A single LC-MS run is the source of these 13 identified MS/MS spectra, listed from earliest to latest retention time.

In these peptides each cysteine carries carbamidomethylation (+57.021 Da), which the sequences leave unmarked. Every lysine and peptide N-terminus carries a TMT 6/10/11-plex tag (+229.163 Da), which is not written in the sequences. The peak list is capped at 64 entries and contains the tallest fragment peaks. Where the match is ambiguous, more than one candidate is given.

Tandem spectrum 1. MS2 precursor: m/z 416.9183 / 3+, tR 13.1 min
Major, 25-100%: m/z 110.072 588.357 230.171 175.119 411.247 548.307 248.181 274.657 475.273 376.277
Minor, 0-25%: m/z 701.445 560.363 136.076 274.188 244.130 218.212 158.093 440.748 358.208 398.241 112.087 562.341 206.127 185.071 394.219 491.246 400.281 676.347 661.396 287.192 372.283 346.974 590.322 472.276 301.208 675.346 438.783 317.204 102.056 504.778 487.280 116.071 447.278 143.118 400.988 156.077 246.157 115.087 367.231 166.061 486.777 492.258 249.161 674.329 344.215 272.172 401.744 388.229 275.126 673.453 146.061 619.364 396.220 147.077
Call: TSGLIHHVR
Reliability: 0.99
Chemical formula: C52[13C]4H94N17[15N]O14
Precursor mass error: +2.3 ppm
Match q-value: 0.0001
Precursor neutral mass: 1247.733 Da
Order taken from the database: T1-G3
Ion assignments: [(175.12, "y_1"), (274.19, "y_2"), (411.25, "y_3"), (206.13, "y_3^2"), (548.31, "y_4"), (274.66, "y_4^2"), (661.40, "y_5"), (475.27, "b_3"), (588.36, "b_4"), (701.45, "b_5"), (158.09, "y_1-NH3"), (394.22, "y_3-NH3"), (447.28, "a_3"), (560.36, "a_4"), (275.13, "internal HH"), (487.28, "internal IHHV"), (110.07, "imm H"), (112.09, "imm R-NH3"), (230.17, "intact tag")]

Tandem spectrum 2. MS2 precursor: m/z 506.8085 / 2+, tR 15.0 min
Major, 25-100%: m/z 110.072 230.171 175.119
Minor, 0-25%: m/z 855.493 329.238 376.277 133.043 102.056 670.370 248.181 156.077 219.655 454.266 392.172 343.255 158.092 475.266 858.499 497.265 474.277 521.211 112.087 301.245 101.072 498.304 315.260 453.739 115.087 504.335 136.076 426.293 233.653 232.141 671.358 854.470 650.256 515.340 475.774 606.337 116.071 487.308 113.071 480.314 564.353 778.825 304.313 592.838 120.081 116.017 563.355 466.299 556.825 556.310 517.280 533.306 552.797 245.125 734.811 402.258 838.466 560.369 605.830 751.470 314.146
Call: IHTGLSR
Reliability: 0.95
Chemical formula: C41[13C]4H78N13[15N]O12
Precursor mass error: -0.4 ppm
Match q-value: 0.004
Precursor neutral mass: 1011.602 Da
Order taken from the database: T3-L5
Ion assignments: [(175.12, "y_1"), (533.31, "y_5"), (670.37, "y_6"), (343.26, "b_1"), (480.31, "b_2"), (751.47, "b_5"), (158.09, "y_1-NH3"), (245.13, "y_2-NH3"), (563.36, "b_3-H2O"), (315.26, "a_1"), (110.07, "imm H"), (112.09, "imm R-NH3"), (230.17, "intact tag")]

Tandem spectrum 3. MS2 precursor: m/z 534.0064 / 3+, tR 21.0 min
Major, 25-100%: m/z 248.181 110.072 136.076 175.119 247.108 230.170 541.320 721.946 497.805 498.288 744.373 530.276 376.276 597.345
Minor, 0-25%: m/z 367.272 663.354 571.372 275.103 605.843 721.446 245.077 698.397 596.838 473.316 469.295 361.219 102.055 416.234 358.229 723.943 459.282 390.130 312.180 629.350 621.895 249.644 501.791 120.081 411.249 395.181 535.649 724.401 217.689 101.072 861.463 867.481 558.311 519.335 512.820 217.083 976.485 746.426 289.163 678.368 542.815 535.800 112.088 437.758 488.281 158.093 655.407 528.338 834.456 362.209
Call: QTPVPDKK
Reliability: 0.90
Chemical formula: C64[13C]12H129N14[15N]3O19
Precursor mass error: +0.6 ppm
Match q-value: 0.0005
Precursor neutral mass: 1598.997 Da
Order taken from the database: P3-V4, P5-D6
Ion assignments: [(376.28, "y_1"), (367.27, "y_2^2"), (473.32, "y_4^2"), (571.37, "y_6^2"), (621.90, "y_7^2"), (358.23, "b_1"), (459.28, "b_2"), (655.41, "b_4"), (867.48, "b_6"), (528.34, "prec-NH3^3"), (101.07, "imm Q"), (230.17, "intact tag")]

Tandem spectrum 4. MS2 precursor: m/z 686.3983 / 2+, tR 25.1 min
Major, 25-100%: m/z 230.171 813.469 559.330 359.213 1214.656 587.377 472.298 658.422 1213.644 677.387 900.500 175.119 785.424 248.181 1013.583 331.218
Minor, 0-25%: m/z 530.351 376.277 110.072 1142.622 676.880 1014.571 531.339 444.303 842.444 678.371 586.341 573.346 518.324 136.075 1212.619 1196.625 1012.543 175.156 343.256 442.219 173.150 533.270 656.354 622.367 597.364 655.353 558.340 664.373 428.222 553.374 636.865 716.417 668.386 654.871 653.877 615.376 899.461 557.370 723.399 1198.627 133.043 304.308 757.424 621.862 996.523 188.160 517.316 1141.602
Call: ELSPEGPGK
Reliability: 0.99
Chemical formula: C55[13C]8H104N12[15N]2O19
Precursor mass error: +0.7 ppm
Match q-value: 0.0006
Precursor neutral mass: 1370.782 Da
Order taken from the database: P7-G8
Ion assignments: [(376.28, "y_1"), (530.35, "y_3"), (587.38, "y_4"), (716.42, "y_5"), (813.47, "y_6"), (900.50, "y_7"), (1013.58, "y_8"), (359.21, "b_1"), (472.30, "b_2"), (559.33, "b_3"), (785.42, "b_5"), (842.44, "b_6"), (996.52, "b_8"), (331.22, "a_1"), (444.30, "a_2"), (531.34, "a_3"), (230.17, "intact tag")]
Likely interfering peptide: ELNHCLSLR/2 at m/z 685.88, with y_1 175.12, b_3 586.34, b_4 723.40, y_8 1012.54, b_8 1196.63

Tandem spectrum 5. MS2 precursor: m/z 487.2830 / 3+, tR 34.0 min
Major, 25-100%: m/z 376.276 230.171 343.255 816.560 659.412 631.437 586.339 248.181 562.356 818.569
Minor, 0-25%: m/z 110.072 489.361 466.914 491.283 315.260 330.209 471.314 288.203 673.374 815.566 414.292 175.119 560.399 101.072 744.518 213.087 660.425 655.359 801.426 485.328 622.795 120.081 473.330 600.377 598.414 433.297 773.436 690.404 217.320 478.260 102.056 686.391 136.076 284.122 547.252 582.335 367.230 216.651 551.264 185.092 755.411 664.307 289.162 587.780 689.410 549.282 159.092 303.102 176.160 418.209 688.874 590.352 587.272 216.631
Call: LQDSQPWK
Reliability: 0.99
Chemical formula: C61[13C]8H108N14[15N]2O18
Precursor mass error: +2.4 ppm
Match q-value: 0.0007
Precursor neutral mass: 1458.827 Da
Order taken from the database: none
Ion assignments: [(376.28, "y_1"), (562.36, "y_2"), (659.41, "y_3"), (330.21, "y_3^2"), (343.26, "b_1"), (471.31, "b_2"), (586.34, "b_3"), (673.37, "b_4"), (801.43, "b_5"), (655.36, "b_4-H2O"), (315.26, "a_1"), (773.44, "a_5"), (101.07, "imm Q"), (159.09, "imm W"), (230.17, "intact tag")]

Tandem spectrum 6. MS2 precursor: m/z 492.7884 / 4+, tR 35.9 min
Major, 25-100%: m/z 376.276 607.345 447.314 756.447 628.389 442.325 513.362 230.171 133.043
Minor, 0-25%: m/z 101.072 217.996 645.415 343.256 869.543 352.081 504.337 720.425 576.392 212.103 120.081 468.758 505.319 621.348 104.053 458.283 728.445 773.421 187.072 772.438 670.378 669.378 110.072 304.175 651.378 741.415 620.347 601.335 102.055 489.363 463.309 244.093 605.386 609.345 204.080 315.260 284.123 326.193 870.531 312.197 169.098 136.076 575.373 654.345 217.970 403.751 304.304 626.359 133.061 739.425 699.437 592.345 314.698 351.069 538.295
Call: HGGGIVADLSQQSLK
Reliability: 0.90
Chemical formula: C80[13C]8H148N22[15N]2O26
Precursor mass error: +2.0 ppm
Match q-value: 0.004
Precursor neutral mass: 1967.124 Da
Order taken from the database: H1-G4, V6-D8, L9-Q12
Ion assignments: [(376.28, "y_1"), (489.36, "y_2"), (576.39, "y_3"), (538.30, "b_4"), (651.38, "b_5"), (326.19, "b_5^2"), (468.76, "b_8^2"), (601.34, "y_9-NH3^2"), (101.07, "imm Q"), (110.07, "imm H"), (230.17, "intact tag")]

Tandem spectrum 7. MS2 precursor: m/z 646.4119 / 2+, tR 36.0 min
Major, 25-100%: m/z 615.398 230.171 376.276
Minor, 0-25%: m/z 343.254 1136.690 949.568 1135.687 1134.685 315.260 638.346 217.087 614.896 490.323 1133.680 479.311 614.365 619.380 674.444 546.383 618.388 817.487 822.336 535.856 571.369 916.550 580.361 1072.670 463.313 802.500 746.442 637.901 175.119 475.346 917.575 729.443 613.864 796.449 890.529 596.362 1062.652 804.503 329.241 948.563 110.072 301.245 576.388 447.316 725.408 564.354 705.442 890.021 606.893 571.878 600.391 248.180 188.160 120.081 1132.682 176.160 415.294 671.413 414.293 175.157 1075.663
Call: IFQQAVK
Reliability: 0.99
Chemical formula: C55[13C]8H104N12[15N]2O14
Precursor mass error: +2.1 ppm
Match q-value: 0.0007
Precursor neutral mass: 1290.809 Da
Order taken from the database: none
Ion assignments: [(376.28, "y_1"), (475.35, "y_2"), (546.38, "y_3"), (674.44, "y_4"), (802.50, "y_5"), (949.57, "y_6"), (343.25, "b_1"), (490.32, "b_2"), (618.39, "b_3"), (746.44, "b_4"), (817.49, "b_5"), (916.55, "b_6"), (315.26, "a_1"), (637.90, "prec-NH3^2"), (120.08, "imm F"), (230.17, "intact tag")]

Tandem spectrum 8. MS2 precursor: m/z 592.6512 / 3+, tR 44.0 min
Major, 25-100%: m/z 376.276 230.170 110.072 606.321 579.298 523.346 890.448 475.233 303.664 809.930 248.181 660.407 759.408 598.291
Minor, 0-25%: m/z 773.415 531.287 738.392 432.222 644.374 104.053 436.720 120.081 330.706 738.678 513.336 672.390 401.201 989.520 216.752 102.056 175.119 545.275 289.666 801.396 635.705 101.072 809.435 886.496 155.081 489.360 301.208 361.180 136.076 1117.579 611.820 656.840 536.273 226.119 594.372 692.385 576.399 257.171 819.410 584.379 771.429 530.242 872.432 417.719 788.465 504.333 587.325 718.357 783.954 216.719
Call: DNSTATALELVAGER
Reliability: 0.99
Chemical formula: C71[13C]4H127N20[15N]O28
Precursor mass error: +3.0 ppm
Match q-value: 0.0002
Precursor neutral mass: 1774.932 Da
Order taken from the database: D1-A5, G13-E14
Ion assignments: [(175.12, "y_1"), (361.18, "y_3"), (432.22, "y_4"), (531.29, "y_5"), (644.37, "y_6"), (773.42, "y_7"), (886.50, "y_8"), (718.36, "b_5"), (819.41, "b_6"), (890.45, "b_7"), (801.40, "b_6-H2O"), (872.43, "b_7-H2O"), (102.06, "imm E"), (230.17, "intact tag")]

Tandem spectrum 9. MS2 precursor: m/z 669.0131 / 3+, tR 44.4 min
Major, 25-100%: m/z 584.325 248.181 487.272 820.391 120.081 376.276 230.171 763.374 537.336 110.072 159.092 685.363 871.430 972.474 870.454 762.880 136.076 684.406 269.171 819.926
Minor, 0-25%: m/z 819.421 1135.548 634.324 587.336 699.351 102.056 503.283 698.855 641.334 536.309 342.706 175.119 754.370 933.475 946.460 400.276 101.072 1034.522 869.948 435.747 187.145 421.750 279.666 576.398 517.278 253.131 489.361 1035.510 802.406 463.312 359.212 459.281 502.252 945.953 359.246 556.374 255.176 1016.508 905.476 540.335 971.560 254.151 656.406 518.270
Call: GLHFWYTGEPNDALR
Reliability: 0.99
Chemical formula: C90[13C]4H134N23[15N]O25
Precursor mass error: +5.9 ppm
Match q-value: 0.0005
Precursor neutral mass: 2004.017 Da
Order taken from the database: G1-L2, G8-E9, P10-D12, A13-L14
Ion assignments: [(175.12, "y_1"), (359.25, "y_3"), (685.36, "y_6"), (871.43, "y_8"), (972.47, "y_9"), (1135.55, "y_10"), (400.28, "b_2"), (537.34, "b_3"), (269.17, "b_3^2"), (684.41, "b_4"), (342.71, "b_4^2"), (435.75, "b_5^2"), (517.28, "b_6^2"), (656.41, "a_4"), (102.06, "imm E"), (110.07, "imm H"), (120.08, "imm F"), (136.08, "imm Y"), (159.09, "imm W"), (230.17, "intact tag")]

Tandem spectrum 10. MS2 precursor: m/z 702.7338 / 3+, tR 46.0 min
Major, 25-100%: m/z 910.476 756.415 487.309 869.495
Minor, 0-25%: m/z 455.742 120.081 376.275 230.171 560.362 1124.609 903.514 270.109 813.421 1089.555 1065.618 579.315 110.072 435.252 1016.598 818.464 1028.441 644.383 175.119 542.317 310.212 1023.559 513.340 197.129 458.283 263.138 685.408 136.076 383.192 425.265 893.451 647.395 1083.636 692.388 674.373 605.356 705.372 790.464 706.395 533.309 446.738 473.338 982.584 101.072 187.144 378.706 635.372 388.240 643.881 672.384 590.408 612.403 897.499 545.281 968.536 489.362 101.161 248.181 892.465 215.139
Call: SAVPGDLLTLPGTTEHLR
Reliability: 0.99
Chemical formula: C90[13C]4H157N24[15N]O29
Precursor mass error: +5.3 ppm
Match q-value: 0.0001
Precursor neutral mass: 2105.180 Da
Order taken from the database: S1-A2, P4-D6, T13-E15, H16-L17
Ion assignments: [(175.12, "y_1"), (425.27, "y_3"), (378.71, "y_6^2"), (813.42, "y_7"), (910.48, "y_8"), (455.74, "y_8^2"), (1023.56, "y_9"), (1124.61, "y_10"), (388.24, "b_2"), (487.31, "b_3"), (756.42, "b_6"), (869.50, "b_7"), (982.58, "b_8"), (1083.64, "b_9"), (892.47, "y_8-H2O"), (893.45, "y_8-NH3"), (446.74, "y_8-H2O^2"), (1065.62, "b_9-H2O"), (187.14, "internal LT-CO"), (197.13, "internal VP"), (215.14, "internal LT"), (270.11, "internal PGD"), (383.19, "internal PGDL"), (110.07, "imm H"), (230.17, "intact tag")]

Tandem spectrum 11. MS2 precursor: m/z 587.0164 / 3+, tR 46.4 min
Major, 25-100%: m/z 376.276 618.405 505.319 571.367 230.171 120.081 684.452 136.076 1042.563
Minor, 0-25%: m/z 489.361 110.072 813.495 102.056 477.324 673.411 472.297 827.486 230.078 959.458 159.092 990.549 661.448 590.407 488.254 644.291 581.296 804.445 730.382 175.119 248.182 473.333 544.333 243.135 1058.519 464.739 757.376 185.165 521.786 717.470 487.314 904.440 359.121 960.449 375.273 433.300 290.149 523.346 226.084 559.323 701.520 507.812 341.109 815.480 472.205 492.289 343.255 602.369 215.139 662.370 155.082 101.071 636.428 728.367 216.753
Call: EIVLENDVLEK
Reliability: 0.99
Chemical formula: C73[13C]8H137N15[15N]2O25
Precursor mass error: +5.3 ppm
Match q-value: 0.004
Precursor neutral mass: 1758.027 Da
Order taken from the database: E1-I2, N6-D7
Ion assignments: [(376.28, "y_1"), (505.32, "y_2"), (618.41, "y_3"), (717.47, "y_4"), (472.30, "b_2"), (571.37, "b_3"), (684.45, "b_4"), (813.50, "b_5"), (1042.56, "b_7"), (815.48, "y_5-NH3"), (215.14, "internal LE-CO"), (230.08, "internal ND"), (243.14, "internal LE"), (341.11, "internal END-H2O"), (359.12, "internal END"), (472.21, "internal LEND"), (102.06, "imm E"), (230.17, "intact tag")]

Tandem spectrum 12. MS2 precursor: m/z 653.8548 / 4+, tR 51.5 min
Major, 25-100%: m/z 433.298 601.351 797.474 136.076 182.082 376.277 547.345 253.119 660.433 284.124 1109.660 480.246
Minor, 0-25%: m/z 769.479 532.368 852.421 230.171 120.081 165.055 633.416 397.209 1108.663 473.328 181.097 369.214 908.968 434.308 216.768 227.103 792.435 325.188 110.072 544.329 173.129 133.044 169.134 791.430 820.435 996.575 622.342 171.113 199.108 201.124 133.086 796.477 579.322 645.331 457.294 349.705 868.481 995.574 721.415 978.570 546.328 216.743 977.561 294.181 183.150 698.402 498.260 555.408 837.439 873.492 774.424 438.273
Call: FGIICM(+15.99)EDLIHEIYTVGK
Reliability: 0.90
Chemical formula: C113[13C]8H192N24[15N]2O33S2
Precursor mass error: +4.0 ppm
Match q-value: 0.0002
Precursor neutral mass: 2611.390 Da
Order taken from the database: F1-I3, C5-E12
Ion assignments: [(376.28, "y_1"), (433.30, "y_2"), (532.37, "y_3"), (633.42, "y_4"), (796.48, "y_5"), (547.35, "b_3"), (660.43, "b_4"), (852.42, "b_12^2"), (908.97, "b_13^2"), (110.07, "imm H"), (120.08, "imm F"), (133.04, "imm C(cam)"), (136.08, "imm Y"), (230.17, "intact tag")]

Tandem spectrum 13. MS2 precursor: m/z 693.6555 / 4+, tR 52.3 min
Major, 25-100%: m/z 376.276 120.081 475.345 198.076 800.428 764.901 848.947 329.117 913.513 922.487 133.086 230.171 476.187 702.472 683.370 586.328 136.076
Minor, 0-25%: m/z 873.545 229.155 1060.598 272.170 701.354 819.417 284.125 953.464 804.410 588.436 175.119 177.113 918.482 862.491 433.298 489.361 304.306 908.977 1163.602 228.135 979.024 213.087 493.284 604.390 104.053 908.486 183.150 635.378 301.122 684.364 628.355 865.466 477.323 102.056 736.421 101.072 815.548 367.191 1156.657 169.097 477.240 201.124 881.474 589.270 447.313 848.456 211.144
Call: ITAASQEHGLQYPAFILNLVK
Reliability: 0.90
Chemical formula: C123[13C]8H209N29[15N]2O34
Precursor mass error: +5.1 ppm
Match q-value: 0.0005
Precursor neutral mass: 2770.593 Da
Order taken from the database: I1-Q11, P13-A14, N18-L19
Ion assignments: [(376.28, "y_1"), (475.35, "y_2"), (702.47, "y_4"), (815.55, "y_5"), (683.37, "b_11^2"), (764.90, "b_12^2"), (848.95, "b_14^2"), (922.49, "b_15^2"), (979.02, "b_16^2"), (101.07, "imm Q"), (102.06, "imm E"), (120.08, "imm F"), (136.08, "imm Y"), (230.17, "intact tag")]

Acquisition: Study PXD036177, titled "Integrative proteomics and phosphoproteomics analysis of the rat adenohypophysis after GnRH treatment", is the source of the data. organism=Rattus norvegicus. The sample: material: adenohypophysis; multiplexed conditions: negative control and GnRH (gonadorelin) treated. The digesting enzyme was trypsin. Mass spectrometer Q Exactive HF, fragmentation HCD.